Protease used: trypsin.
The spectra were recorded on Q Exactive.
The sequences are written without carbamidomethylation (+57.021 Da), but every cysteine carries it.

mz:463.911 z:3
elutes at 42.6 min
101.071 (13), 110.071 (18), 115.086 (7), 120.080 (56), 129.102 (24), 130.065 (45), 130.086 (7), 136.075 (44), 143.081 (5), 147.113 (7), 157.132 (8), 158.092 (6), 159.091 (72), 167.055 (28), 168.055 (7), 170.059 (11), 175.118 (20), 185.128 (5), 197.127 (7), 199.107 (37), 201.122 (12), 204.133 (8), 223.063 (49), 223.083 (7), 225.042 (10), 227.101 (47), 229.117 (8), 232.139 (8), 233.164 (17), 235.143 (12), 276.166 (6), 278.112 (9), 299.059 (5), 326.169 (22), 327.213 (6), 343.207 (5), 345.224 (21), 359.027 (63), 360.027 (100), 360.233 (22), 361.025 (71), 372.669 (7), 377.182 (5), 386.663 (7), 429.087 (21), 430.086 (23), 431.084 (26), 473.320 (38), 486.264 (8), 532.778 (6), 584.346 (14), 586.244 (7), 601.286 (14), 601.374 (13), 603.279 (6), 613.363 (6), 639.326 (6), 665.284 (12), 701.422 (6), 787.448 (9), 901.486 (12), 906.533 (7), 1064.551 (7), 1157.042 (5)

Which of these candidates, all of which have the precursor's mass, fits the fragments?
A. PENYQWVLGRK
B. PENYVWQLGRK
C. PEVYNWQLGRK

Candidate C.

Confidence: 0.99
Annotation: 159.091 (immonium W), 227.101 (b(2)), 136.075 (immonium Y), 473.320 (y(4)), 199.107 (a(2)), 129.102 (y(1)-H2O), 360.233 (y(3)), 326.169 (b(3)), 584.346 (y(5)-NH3), 601.374 (y(5)), 101.071 (immonium Q), 901.486 (y(7)), 787.448 (y(6)), 147.113 (y(1)), 586.244 (b(5)-NH3), 130.086 (y(1)-NH3), 1064.551 (y(8)), 327.213 (int. LGR), 603.279 (b(5)), 532.778 (y(8)²⁺), 377.182 (int. VYN), 343.207 (y(3)-NH3)